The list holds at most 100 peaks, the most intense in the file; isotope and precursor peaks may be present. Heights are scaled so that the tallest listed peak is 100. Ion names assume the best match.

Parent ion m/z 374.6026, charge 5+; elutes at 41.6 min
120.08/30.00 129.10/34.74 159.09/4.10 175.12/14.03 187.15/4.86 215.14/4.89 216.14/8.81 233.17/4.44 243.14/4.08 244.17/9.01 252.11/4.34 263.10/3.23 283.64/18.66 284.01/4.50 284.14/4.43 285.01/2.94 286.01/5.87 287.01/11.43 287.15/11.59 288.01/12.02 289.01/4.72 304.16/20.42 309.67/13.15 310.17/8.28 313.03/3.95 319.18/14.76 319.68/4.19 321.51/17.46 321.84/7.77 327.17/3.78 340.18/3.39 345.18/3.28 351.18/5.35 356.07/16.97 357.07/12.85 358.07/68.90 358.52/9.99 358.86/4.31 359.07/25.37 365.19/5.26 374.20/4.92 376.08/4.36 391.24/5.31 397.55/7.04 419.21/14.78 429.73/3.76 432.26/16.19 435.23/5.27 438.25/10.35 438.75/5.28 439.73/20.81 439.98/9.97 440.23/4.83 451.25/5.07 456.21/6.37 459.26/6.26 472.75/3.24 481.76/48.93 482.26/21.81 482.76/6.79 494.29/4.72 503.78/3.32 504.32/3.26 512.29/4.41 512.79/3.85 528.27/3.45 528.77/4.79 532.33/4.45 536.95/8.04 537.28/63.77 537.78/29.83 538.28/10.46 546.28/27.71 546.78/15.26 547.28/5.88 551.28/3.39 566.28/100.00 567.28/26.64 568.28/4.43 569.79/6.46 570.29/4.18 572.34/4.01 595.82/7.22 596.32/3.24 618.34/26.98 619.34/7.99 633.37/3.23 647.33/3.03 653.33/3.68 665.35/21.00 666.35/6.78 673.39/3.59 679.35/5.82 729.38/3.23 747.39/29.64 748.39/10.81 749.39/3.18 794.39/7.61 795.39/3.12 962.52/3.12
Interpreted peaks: y1+ +R at 175.12; y2+ +E at 304.16; y3+ +K at 432.26; y4+ +W at 618.34; y4++ at 309.67; y5+ +E at 747.39; y6++ +K at 438.25; y7+ +S at 962.52; y7++ at 481.76; y7+++ at 321.51; y8++ +E at 546.28; y9++ +V at 595.82; y9+++ at 397.55; y10++ +D at 653.33; y12+++ +RF at 536.95; b5++ at 340.18; y5-H2O+ at 729.38; y5-H2O++ at 365.19; y6-NH3++ at 429.73; y7-H2O++ at 472.75; y8-H2O++ at 537.28; a2+ at 233.17; internal ESK-H2O at 327.17; internal ESK at 345.18; internal RFD at 419.21; internal FRF at 451.25; internal FRFD at 566.28; imm F at 120.08; imm W at 159.09; y4++ iso1 at 310.17; y7+++ iso1 at 321.84; y6++ iso1 at 438.75; y7++ iso1 at 482.26; y7++ iso2 at 482.76; y8-H2O++ iso1 at 537.78; y8-H2O++ iso2 at 538.28; y8++ iso1 at 546.78; y8++ iso2 at 547.28; internal FRFD iso1 at 567.28; internal FRFD iso2 at 568.28; y9++ iso1 at 596.32; y4+ iso1 at 619.34; y5+ iso1 at 748.39; y5+ iso2 at 749.39
Ranking: {"LFRFDVESKEWKER": "99%"}
Calculated mass: 1867.9581 Da
From protein: E3 SUMO-protein ligase RanBP2 (RANBP2, P49792)
Position in protein: 1201-1214
Taxon: Homo sapiens

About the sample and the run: Sample origin: Homo sapiens. Enzymatic digestion was performed using trypsin. Fragmentation was carried out by HCD.